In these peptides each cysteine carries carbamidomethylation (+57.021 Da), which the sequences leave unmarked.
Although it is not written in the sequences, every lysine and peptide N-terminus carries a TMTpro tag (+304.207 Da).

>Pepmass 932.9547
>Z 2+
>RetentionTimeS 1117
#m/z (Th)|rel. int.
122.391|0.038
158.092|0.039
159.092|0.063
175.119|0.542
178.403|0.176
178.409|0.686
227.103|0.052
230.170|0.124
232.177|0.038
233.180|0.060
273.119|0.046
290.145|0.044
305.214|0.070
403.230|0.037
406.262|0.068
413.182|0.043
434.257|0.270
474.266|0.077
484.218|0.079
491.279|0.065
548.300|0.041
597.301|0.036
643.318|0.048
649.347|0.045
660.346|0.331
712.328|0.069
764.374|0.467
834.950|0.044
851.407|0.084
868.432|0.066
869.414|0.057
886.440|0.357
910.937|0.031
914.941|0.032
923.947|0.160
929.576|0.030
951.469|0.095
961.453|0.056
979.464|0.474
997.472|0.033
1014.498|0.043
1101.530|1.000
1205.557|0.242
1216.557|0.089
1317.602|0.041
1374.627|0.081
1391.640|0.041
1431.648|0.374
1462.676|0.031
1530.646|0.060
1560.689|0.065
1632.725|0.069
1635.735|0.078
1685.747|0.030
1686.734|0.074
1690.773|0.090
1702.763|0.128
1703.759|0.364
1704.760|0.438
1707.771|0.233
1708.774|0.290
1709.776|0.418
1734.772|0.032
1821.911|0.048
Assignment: EGGTDSQPEWALDR
Confidence: confident
PTMs: only the fixed ones; Monoisotopic mass: 1863.8924 Da; Cleavages seen: 12 of 13; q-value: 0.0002; Source protein: Transmembrane prolyl 4-hydroxylase (P4HTM, Q9NXG6); Organism: Homo sapiens; Order taken from the database: P8-E9
Fragment annotation: 158.092: y1-NH3; 159.092: immonium W; 175.119: y1; 227.103: PE internal; 273.119: y2-NH3; 290.145: y2; 305.214: whole tag; 403.230: y3; 406.262: a1; 413.182: PEW internal; 434.257: b1; 474.266: y4; 484.218: PEWA internal; 491.279: b2; 548.300: b3; 597.301: PEWAL internal; 643.318: y5-NH3; 649.347: b4; 660.346: y5; 712.328: PEWALD internal; 764.374: b5; 851.407: b6; 868.432: y7-H2O; 869.414: y7-NH3; 886.440: y7; 923.947: prec-H2O 2+; 951.469: a7; 961.453: b7-H2O; 979.464: b7; 997.472: y8-NH3; 1014.498: y8; 1101.530: y9; 1205.557: b9; 1216.557: y10; 1317.602: y11; 1374.627: y12; 1391.640: b10; 1431.648: y13; 1462.676: b11; 1690.773: b13

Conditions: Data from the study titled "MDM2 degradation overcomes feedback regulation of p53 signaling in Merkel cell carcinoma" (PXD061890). Species of origin: Homo sapiens. Enzyme used for proteolysis: trypsin. The mass spectrometer used was Orbitrap Fusion Lumos, with HCD as the fragmentation method.